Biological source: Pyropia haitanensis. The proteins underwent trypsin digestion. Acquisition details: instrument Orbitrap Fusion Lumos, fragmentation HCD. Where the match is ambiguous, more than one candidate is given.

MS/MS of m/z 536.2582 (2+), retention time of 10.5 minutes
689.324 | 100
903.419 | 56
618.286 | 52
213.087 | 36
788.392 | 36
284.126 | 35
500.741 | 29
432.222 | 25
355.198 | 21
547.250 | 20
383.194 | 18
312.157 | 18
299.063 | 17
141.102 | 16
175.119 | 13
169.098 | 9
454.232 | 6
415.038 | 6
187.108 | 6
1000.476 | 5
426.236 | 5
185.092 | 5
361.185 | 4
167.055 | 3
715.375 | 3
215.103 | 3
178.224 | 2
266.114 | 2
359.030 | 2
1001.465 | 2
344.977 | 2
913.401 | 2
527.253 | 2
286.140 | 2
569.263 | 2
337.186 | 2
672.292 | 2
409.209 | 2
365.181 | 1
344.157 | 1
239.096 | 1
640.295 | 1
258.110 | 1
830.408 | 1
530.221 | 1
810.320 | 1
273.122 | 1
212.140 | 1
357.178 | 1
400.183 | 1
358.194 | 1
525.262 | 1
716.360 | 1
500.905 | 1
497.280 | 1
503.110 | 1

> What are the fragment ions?
  141.102 a2
  169.098 b2
  175.119 y1
  185.092 int PD-28
  187.108 int DV-28
  213.087 int PD
  215.103 int DV
  258.110 int AAD
  266.114 b3-18
  273.122 y2-17
  284.126 b3
  286.140 int DVA
  312.157 int PDV
  344.157 y3-17
  355.198 a4
  357.178 int DVAA
  361.185 y3
  365.181 b4-18
  383.194 b4
  426.236 a5
  432.222 y4
  454.232 b5
  500.741 y10^2
  527.253 prec-18^2
  530.221 y5-17
  547.250 y5
  569.263 int PDVAAD
  618.286 y6
  640.295 b7
  672.292 y7-17
  689.324 y7
  788.392 y8
  903.419 y9
  1000.476 y10

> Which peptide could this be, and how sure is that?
{"APDVAADAAN[Deamidated]R": "99%"}